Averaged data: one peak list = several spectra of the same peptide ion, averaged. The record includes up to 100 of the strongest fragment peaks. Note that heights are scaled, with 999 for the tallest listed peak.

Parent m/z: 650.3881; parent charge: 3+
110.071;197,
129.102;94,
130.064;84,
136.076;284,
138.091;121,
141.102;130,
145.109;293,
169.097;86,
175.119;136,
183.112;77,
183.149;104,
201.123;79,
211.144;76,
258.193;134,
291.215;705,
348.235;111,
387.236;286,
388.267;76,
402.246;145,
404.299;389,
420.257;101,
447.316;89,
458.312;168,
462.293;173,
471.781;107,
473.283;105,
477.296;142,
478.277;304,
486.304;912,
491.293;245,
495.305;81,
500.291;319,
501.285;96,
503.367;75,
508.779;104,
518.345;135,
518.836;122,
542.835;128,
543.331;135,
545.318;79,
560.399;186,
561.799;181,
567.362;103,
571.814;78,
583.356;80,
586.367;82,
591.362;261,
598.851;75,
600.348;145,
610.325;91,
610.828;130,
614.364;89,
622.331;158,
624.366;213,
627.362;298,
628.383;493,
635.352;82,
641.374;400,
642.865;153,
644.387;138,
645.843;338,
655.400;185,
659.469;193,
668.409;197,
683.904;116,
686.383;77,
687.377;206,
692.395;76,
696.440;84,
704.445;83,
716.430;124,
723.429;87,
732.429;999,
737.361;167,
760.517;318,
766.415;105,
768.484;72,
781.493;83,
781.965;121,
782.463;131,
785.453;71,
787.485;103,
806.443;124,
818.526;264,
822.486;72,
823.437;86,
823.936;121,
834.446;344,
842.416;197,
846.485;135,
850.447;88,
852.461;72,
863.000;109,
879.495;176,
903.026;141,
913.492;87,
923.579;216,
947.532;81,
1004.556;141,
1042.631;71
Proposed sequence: [+144.1021]-IEVPLGC[+57.0215]LYTVLK[+144.1021]R
Conf.: 0.99
PTMs: an iTRAQ 4-plex tag on the N-terminus, carbamidomethylation on C7 and an iTRAQ 4-plex tag on K13; Chemical formula: C84[13C]6H153N21[15N]2O22S; Theoretical neutral mass: 1948.1423 Da; Matched intensity: 34%; Bond coverage: 13 of 13
What each peak is:
m/z 136.076: imm Y
m/z 145.109: whole tag
m/z 175.119: y1
m/z 258.193: b1
m/z 387.236: b2
m/z 447.316: y2
m/z 458.312: a3
m/z 462.293: y6²⁺
m/z 486.304: b3
m/z 518.836: y7²⁺
m/z 560.399: y3
m/z 583.356: b4
m/z 598.851: y8²⁺
m/z 627.362: y9²⁺
m/z 644.387: precursor-H2O³⁺
m/z 659.469: y4
m/z 683.904: y10²⁺
m/z 696.440: b5
m/z 723.429: y11-H2O²⁺
m/z 732.429: y11²⁺
m/z 760.517: y5
m/z 781.965: y12²⁺
m/z 782.463: y12²⁺ iso1
m/z 846.485: y13²⁺
m/z 913.492: b7
m/z 923.579: y6

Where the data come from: Sample source (organism): Plasmodium falciparum. Precursor fragmentation: HCD.